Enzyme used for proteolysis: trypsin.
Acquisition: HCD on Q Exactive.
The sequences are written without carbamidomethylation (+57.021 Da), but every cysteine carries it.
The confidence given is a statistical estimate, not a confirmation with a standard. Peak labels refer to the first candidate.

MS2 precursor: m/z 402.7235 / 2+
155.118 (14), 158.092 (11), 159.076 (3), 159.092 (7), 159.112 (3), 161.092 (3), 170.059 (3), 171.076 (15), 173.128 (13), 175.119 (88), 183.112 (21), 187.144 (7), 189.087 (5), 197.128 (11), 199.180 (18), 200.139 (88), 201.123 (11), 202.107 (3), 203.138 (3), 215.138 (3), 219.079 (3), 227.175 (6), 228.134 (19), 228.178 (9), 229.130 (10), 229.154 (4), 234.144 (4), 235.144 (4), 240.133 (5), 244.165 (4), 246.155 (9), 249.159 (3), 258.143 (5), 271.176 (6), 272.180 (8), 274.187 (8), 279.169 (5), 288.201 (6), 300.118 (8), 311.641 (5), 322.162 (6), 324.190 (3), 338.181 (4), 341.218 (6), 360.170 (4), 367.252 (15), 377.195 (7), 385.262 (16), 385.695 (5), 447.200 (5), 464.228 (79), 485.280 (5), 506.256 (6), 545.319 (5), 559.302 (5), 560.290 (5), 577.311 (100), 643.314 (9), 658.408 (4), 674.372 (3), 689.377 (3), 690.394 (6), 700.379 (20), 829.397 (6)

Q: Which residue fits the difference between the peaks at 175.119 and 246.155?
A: The spacing of 71.036 matches alanine (A), whose residue mass is 71.037.

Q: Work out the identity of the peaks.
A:
- 175.119: y1
- 246.155: y2
- 377.195: y3
- 464.228: y4
- 577.311: y5
- 690.394: y6
- 228.134: b2
- 341.218: b3
- 158.092: y1-NH3
- 229.130: y2-NH3
- 360.170: y3-NH3
- 447.200: y4-NH3
- 559.302: y5-H2O
- 560.290: y5-NH3
- 324.190: b3-NH3
- 200.139: a2
- 173.128: int. IS-CO
- 183.112: int. IS-H2O
- 199.180: int. LI-CO
- 201.123: int. IS
- 219.079: int. SM
- 227.175: int. LI

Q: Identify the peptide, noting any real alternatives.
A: NLISMAR
P(correct): 99%